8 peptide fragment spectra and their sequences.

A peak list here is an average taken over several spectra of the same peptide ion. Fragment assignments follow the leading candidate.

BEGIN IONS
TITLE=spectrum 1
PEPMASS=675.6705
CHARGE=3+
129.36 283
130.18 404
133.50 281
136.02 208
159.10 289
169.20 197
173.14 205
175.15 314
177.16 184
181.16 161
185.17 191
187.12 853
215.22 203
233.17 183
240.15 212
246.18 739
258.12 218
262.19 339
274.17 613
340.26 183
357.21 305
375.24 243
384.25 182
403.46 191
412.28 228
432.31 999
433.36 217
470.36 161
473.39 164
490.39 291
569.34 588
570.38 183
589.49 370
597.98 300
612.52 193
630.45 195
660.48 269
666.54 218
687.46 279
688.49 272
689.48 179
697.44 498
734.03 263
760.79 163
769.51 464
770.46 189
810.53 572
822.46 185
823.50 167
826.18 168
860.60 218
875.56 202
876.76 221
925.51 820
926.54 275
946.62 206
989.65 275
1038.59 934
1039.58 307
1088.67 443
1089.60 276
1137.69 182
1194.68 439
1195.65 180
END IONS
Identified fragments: immonium W (159.10); y1 (175.15); a2 (246.18); b2 (274.17); b3-H2O (357.21); b3 (375.24); y3 (432.31); y3 isotope (433.36); b4-H2O (470.36); y4 (569.34); y4 isotope (570.38); y10 2+ (597.98); y5 (697.44); y13 2+ (734.03); y14 2+ (769.51); y6 (810.53); y15 2+ (826.18); y16 2+ (876.76); y7 (925.51); y7 isotope (926.54); y8 (1038.59); y8 isotope (1039.58); y9 (1137.69); y10 (1194.68); y10 isotope (1195.65)
Rank 1: SWTLANGTGVIDIQHPC(+57.02)R - 99%

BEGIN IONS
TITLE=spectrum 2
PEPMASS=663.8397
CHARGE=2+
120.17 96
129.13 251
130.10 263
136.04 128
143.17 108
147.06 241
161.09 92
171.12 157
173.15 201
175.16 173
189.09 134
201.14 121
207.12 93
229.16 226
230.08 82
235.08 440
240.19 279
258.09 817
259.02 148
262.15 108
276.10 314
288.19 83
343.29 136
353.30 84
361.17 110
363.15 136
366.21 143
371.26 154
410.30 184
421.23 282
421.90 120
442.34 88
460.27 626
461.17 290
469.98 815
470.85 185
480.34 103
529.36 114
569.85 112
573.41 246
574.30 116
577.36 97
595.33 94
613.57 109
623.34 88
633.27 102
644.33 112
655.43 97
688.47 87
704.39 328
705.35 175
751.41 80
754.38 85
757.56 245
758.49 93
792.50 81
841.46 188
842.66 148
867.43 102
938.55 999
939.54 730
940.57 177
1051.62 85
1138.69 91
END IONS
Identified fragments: y1-H2O (129.13); y1-NH3 (130.10); y1 (147.06); a2 (161.09); b2-H2O (171.12); b2 (189.09); b3-H2O (258.09); b3 or y2 (276.10); a4 (361.17); y3 (363.15); b4-H2O (371.26); y7 2+ (421.23); y4 (460.27); y8 2+ (469.98); y10 2+ (569.85); y5 (573.41); y5 isotope (574.30); a6 (595.33); y11 2+ (613.57); b6 (623.34); y6 (704.39); y6 isotope (705.35); b7 (754.38); y7 (841.46); b8 (867.43); y8 (938.55); y8 isotope (939.54); y9 (1051.62); y10 (1138.69)
Rank 1: TSSLPHMLPSEK - 99%

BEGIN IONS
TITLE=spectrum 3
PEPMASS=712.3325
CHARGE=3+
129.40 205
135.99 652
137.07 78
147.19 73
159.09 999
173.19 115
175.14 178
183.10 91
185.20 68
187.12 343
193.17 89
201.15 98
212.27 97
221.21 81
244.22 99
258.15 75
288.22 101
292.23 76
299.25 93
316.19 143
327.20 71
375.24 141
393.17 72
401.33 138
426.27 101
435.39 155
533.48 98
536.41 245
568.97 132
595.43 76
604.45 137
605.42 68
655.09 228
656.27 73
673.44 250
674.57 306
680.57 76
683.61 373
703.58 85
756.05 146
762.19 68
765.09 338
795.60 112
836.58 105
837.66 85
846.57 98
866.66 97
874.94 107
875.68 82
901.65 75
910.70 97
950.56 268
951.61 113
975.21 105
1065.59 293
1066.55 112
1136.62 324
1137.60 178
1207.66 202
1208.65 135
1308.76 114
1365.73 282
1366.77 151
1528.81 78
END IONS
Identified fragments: immonium Y (135.99); a2 (159.09); y1 (175.14); b2 (187.12); y2 or a3 (288.22); b3 (316.19); b5-H2O (426.27); y3 (435.39); y8 2+ (533.48); y4 (536.41); y9 2+ (568.97); y10-H2O 2+ (595.43); y10 2+ (604.45); y11 2+ (655.09); y5 (673.44); y12-H2O 2+ (674.57); y12 2+ (683.61); y13-H2O 2+ (756.05); y13 2+ (765.09); y6 (836.58); y14 2+ (846.57); y15 2+ (874.94); y16-H2O 2+ (901.65); y16 2+ (910.70); y7 (950.56); y7 isotope (951.61); y17 2+ (975.21); y8 (1065.59); y8 isotope (1066.55); y9 (1136.62); y9 isotope (1137.60); y10 (1207.66); y10 isotope (1208.65); y11 (1308.76); y12 (1365.73); y12 isotope (1366.77); y13 (1528.81)
Rank 1: SVEAGYYGTAADNYHTFLR - 99%

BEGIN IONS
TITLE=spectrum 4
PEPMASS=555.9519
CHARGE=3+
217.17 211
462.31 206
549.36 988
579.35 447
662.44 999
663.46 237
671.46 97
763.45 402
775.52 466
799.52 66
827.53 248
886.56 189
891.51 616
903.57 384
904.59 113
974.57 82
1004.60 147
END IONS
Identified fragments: y4 (462.31); y5 (549.36); b4 (579.35); y6 (662.44); y6 isotope (663.46); b6 (763.45); y7 (775.52); y8-NH3 (886.56); b7 (891.51); y8 (903.57); y8 isotope (904.59); y9 (974.57); b8 (1004.60)
Rank 1: RQM(+15.99)M(+15.99)LAQILSSEAR - 99%

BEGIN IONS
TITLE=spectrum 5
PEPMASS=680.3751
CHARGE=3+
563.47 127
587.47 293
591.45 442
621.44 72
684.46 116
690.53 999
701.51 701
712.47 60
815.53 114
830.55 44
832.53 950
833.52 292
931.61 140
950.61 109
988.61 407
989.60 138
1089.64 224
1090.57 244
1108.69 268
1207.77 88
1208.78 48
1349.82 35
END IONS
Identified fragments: a5 (563.47); y5 (587.47); b5 (591.45); y6-NH3 (684.46); b6 (690.53); y6 (701.51); y7-NH3 (815.53); y7 (832.53); y7 isotope (833.52); y8 (931.61); b8 (950.61); y9 (988.61); y9 isotope (989.60); y10 (1089.64); b10 (1108.69); b11 (1207.77); b11 isotope (1208.78); y12 (1349.82)
Rank 1: VLQHLVPYTGVMNLEGLR - 90%

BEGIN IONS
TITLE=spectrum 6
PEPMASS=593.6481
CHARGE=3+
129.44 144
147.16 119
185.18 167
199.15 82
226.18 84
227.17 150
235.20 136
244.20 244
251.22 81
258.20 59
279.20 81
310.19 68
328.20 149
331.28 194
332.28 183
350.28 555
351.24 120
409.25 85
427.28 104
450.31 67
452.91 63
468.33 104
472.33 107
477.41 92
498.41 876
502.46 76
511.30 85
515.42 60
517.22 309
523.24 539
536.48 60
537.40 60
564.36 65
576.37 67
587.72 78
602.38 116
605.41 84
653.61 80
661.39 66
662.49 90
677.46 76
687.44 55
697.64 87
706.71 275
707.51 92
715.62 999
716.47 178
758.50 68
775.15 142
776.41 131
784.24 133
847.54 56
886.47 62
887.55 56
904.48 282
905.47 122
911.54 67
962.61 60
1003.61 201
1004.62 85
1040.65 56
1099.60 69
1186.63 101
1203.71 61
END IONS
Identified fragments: y1 (147.16); a2 (185.18); y2-H2O (226.18); y2-NH3 (227.17); y2 (244.20); y3 (331.28); b3 (350.28); b3 isotope (351.24); y4-H2O (450.31); y8 2+ (452.91); y4 (468.33); y13 3+ (477.41); y9 2+ (502.46); y14-H2O 3+ (517.22); y14 3+ (523.24); b5 (576.37); y11 2+ (602.38); y5 (605.41); b6 (677.46); y13 2+ (715.62); b7-H2O (758.50); y14-H2O 2+ (775.15); b7 (776.41); y14 2+ (784.24); y7 (847.54); y8-H2O (886.47); y8 (904.48); y8 isotope (905.47); y9 (1003.61); y9 isotope (1004.62); y11-NH3 (1186.63); y11 (1203.71)
Rank 1: VIHPETVVGNQHHSPK - 99%

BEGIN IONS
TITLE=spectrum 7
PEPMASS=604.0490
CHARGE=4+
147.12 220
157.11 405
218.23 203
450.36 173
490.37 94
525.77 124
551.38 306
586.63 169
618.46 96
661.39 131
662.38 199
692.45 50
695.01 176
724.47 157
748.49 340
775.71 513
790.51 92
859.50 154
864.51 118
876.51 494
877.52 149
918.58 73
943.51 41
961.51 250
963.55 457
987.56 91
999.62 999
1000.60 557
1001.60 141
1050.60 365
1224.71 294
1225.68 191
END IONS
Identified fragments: y1 (147.12); a2 (157.11); b5-H2O (450.36); y14 3+ (551.38); b12-H2O 2+ (586.63); y5 (661.39); b7 (692.45); y13 2+ (775.71); b9 (864.51); b10-H2O (943.51); b10 (961.51); y8 (999.62); y8 isotope (1000.60); y19 2+ (1050.60); y10 (1224.71); y10 isotope (1225.68)
Rank 1: SPEPGSHATPVEPQPLQNRDEK - 90%

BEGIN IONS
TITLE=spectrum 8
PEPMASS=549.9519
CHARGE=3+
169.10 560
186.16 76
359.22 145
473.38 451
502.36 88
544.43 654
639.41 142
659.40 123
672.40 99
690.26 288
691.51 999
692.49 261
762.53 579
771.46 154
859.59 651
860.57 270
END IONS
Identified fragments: y4 (473.38); y5 (544.43); y6 (691.51); y6 isotope (692.49); y7 (762.53); b7-H2O (771.46); y8 (859.59); y8 isotope (860.57)
Rank 1: VKDEEGMPAFALVNK - 90%

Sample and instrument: Origin (species): Zea mays. The technique used to fragment the peptides was HCD. Fragment tolerance: 0.5 m/z.